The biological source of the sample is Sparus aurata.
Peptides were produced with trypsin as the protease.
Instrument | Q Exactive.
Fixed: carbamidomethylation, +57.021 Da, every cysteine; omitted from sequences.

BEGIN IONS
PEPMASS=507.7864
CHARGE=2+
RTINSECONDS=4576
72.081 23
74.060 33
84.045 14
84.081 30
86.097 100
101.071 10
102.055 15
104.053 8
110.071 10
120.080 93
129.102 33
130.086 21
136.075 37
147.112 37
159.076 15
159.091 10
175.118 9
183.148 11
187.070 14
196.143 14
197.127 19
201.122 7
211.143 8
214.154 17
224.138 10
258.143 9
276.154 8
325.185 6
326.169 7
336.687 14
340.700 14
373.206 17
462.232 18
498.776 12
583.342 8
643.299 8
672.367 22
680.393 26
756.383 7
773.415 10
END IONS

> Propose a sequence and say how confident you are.
  QLTPIWEK [99%]

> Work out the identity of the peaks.
y1 at 147.112, y2 at 276.154, y3 at 462.232, y5 at 672.367, y5²⁺ at 336.687, y6 at 773.415, y1-H2O at 129.102, y1-NH3 at 130.086, y2-H2O at 258.143, y6-NH3 at 756.383, b2-H2O at 224.138, b3-H2O at 325.185, b3-NH3 at 326.169, a1 at 101.071, a2 at 214.154, p-H2O²⁺ at 498.776, internal PI-CO at 183.148, internal PI at 211.143, Imm-T at 74.060, Imm-E-H2O at 84.045, Imm-K-NH3 at 84.081, Imm-L/I at 86.097, Imm-E at 102.055, Imm-W at 159.091

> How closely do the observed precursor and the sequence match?
Against the calculated m/z of 507.7846, the error is +3.6 ppm.

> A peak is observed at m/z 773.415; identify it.
Assignment for m/z 773.415: y6, i.e. the last 6 residues (TPIWEK), charge 1+.